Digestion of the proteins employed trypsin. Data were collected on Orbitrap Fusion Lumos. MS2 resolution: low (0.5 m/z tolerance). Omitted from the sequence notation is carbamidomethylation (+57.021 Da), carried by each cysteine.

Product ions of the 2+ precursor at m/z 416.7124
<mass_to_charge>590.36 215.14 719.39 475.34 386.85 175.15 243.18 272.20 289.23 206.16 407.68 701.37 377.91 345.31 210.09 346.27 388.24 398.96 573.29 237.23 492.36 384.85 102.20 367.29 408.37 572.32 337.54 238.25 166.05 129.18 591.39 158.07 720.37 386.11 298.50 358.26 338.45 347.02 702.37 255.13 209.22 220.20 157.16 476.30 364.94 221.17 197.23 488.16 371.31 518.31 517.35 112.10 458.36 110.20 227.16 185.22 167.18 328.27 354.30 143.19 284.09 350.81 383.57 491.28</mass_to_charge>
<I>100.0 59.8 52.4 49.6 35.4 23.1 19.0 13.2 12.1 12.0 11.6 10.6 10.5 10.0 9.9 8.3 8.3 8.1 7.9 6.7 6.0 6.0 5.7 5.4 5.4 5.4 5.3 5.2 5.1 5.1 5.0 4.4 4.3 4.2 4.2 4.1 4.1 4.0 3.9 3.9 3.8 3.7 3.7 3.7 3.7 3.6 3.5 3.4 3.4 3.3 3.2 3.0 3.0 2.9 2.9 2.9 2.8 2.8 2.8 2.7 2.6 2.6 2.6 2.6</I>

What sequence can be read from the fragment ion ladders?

The uncharged mass of the precursor at m/z 416.7124 (2+) is 831.410 Da.

The y ladder begins at 19.018 (water plus a proton) and is read from the C-terminus:
y1 175.15: +156.13 = R
y2 289.23: +114.08 = N
y3 388.24: +99.01 = V
y4 475.34: +87.10 = S
y5 590.36: +115.02 = D
y6 719.39: +129.03 = E
Final y -> MH+: 113.03 = L/I

b fragments, read from the N-terminus, starting with one proton (1.007):
b2 243.18: +242.17 = perhaps E + L/I, or K/Q + N (order unknown)
b3 358.26: +115.08 = D

The peptide comes out as LEDSVNR, calculated mass 831.409 Da. Caveat: nothing in these steps tells L from I.

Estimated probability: 99%
Annotation: 175.15 (y1) | 289.23 (y2) | 388.24 (y3) | 475.34 (y4) | 590.36 (y5) | 719.39 (y6) | 243.18 (b2) | 358.26 (b3) | 157.16 (y1-H2O) | 272.20 (y2-NH3) | 572.32 (y5-H2O) | 573.29 (y5-NH3) | 701.37 (y6-H2O) | 215.14 (a2) | 407.68 (p-H2O++) | 476.30 (y4 isotope) | 591.39 (y5 isotope) | 720.37 (y6 isotope)